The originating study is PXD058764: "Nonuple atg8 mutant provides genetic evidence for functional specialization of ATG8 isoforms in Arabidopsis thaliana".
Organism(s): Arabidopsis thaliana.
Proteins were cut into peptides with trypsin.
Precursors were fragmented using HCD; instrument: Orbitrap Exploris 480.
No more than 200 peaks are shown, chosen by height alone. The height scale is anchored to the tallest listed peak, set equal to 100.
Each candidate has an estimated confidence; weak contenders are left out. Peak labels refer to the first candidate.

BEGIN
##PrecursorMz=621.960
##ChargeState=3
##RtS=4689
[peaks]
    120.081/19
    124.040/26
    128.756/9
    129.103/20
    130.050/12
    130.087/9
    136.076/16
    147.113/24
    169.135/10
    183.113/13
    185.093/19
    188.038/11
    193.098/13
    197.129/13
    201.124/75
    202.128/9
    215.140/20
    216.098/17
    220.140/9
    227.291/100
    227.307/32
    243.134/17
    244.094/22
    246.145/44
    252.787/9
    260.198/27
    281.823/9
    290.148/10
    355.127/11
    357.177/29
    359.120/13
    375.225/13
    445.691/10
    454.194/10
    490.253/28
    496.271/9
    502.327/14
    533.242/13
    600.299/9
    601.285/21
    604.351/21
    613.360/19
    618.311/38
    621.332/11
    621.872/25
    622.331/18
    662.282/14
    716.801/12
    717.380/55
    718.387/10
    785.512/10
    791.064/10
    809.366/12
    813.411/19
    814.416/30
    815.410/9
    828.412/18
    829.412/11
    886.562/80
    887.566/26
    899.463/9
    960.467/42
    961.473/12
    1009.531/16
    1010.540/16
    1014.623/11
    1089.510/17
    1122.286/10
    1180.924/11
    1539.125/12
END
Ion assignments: y6+ at 717.380, y8+ at 960.467, y5+ at 618.311, y4+ at 490.253, y2+ at 260.198, y1+ at 147.113, y5-NH3+ at 601.285, y1-H2O+ at 129.103, y7-NH3+ at 828.412, y9+ at 1089.510, b6+ at 662.282, b5+ at 533.242, y3+ at 375.225, QDD internal at 359.120, y8+ 13C at 961.473, y7-NH3+ 13C at 829.412, y6+ 13C at 718.387, y1-NH3+ at 130.087, y5-H2O+ at 600.299
Best hit: GM[Oxidation]SQLELEDQVQDDLK (near certain)
Molecular formula: C76H126N20O32S
Monoisotopic mass: 1862.8568 Da
Matched intensity: 28%
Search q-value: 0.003
Neutral mass: 1862.858 Da
Order not shown by the fragments: G1-L5, D9-Q10